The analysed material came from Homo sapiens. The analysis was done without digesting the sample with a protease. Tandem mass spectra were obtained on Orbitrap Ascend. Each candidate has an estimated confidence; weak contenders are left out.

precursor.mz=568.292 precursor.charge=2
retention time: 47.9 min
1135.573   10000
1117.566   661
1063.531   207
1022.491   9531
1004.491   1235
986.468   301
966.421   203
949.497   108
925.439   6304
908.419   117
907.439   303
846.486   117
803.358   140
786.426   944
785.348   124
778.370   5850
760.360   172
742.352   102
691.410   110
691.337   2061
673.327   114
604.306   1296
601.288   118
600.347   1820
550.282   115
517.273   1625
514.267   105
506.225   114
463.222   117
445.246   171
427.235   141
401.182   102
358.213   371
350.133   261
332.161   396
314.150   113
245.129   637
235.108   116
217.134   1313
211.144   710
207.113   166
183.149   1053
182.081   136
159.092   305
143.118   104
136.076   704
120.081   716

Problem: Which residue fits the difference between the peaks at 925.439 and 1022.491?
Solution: Taking the difference yields 97.052, in agreement with proline (P), residue mass 97.053.

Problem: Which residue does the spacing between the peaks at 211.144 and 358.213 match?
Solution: The two peaks differ by 147.069; this matches phenylalanine (F), residue mass 147.068.

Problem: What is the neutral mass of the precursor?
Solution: 1134.569 Da, where the mass equals 2 times (m/z − 1.00728).

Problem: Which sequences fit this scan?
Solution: LPFSSSPSRSA
Probability: 99%
Next best: none found

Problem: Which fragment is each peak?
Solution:
517.273,y(5)
604.306,y(6)
691.337,y(7)
778.370,y(8)
925.439,y(9)
463.222,y(9)++
1022.491,y(10)
211.144,b(2)
358.213,b(3)
445.246,b(4)
673.327,y(7)-H2O
760.360,y(8)-H2O
908.419,y(9)-NH3
427.235,b(4)-H2O
514.267,b(5)-H2O
183.149,a(2)
1135.573,parent
207.113,int. FS-CO
217.134,int. PF-CO
235.108,int. FS
245.129,int. PF
314.150,int. PFS-H2O
332.161,int. PFS
506.225,int. PFSSS
120.081,imm F

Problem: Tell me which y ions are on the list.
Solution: y5, y6, y7, y8, y9 and y10.

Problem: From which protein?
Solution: Sorbin and SH3 domain-containing protein 1 (SORBS1, Q9BX66), residues 940 to 950.